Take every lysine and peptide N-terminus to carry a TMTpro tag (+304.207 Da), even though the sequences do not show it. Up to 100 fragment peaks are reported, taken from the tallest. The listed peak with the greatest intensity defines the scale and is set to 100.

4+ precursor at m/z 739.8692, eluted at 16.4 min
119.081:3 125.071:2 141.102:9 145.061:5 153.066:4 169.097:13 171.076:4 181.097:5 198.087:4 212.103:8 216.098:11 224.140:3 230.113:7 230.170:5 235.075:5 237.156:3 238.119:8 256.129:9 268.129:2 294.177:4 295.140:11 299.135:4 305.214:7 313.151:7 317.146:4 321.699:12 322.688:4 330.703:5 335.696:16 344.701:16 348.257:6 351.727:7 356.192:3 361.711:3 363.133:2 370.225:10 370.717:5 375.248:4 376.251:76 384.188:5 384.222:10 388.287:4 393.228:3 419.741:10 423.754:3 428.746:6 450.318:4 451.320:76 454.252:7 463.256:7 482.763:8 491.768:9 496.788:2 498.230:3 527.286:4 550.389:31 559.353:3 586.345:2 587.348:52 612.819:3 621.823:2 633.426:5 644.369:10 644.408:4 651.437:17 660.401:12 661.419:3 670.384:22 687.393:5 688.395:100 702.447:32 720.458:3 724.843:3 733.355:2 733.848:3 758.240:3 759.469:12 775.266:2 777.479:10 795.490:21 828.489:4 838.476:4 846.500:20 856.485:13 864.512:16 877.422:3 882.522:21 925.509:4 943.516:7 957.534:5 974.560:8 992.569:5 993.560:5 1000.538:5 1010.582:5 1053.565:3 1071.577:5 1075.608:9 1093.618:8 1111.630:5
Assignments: no ion series assigned
Putative peptide: unknown
Measured neutral mass: 2955.448 Da

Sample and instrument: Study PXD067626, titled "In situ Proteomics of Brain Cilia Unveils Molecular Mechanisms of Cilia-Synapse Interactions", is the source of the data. Organism of origin: Mus musculus. Sample conditions: extract: streptavidin-enriched biotinylated proteins; fraction: fraction 4. The peptides result from digestion with trypsin. The fragmentation method was HCD.